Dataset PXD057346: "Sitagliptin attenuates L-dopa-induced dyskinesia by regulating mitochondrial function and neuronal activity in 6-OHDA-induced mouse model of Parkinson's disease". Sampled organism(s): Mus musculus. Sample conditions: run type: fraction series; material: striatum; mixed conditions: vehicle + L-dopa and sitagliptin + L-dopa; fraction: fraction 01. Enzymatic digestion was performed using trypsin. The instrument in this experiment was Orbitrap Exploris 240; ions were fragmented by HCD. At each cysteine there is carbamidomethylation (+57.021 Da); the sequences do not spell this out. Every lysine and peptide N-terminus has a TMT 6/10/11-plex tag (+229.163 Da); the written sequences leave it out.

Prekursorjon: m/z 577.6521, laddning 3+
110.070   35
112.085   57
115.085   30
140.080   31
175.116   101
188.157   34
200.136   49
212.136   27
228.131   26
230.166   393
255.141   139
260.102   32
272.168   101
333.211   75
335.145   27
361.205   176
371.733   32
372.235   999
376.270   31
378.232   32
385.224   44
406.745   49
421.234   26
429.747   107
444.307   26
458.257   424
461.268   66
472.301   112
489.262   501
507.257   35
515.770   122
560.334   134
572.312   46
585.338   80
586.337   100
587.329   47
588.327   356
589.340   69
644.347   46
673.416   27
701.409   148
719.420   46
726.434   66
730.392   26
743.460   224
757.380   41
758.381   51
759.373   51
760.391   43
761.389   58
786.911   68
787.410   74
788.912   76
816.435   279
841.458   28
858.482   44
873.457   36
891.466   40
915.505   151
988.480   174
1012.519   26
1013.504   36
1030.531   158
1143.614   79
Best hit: MQVLN(deam)GN(deam)GGKPR 0.99
PTMs: deamidation on N5 and deamidation on N7
Calculated monoisotopic mass: 1729.9551 Da
Precursor error: -11.9 ppm
Share of listed intensity explained: 81%
Cleavages seen: 9 of 11
Observed mass: 1729.934 Da
Fragment matches:
y1 175.116
y2 272.168
y5 743.460
y5^2+ 372.235
y6 858.482
y6^2+ 429.747
y7 915.505
y7^2+ 458.257
y8 1030.531
y8^2+ 515.770
y9 1143.614
y9^2+ 572.312
b1 361.205
b2 489.262
b3 588.327
b4 701.409
b5 816.435
b6 873.457
b7 988.480
b10^2+ 730.392
y2-NH3 255.141
y5-NH3 726.434
y6-NH3 841.458
y6-NH3^2+ 421.234
y8-NH3 1013.504
y8-NH3^2+ 507.257
a1 333.211
a2 461.268
a3 560.334
a4 673.416
internal-QV-CO 200.136
internal-QV 228.131
internal-GGK 472.301
internal-N(deam)GGK 587.329
R-NH3 immonium 112.085
whole tag 230.166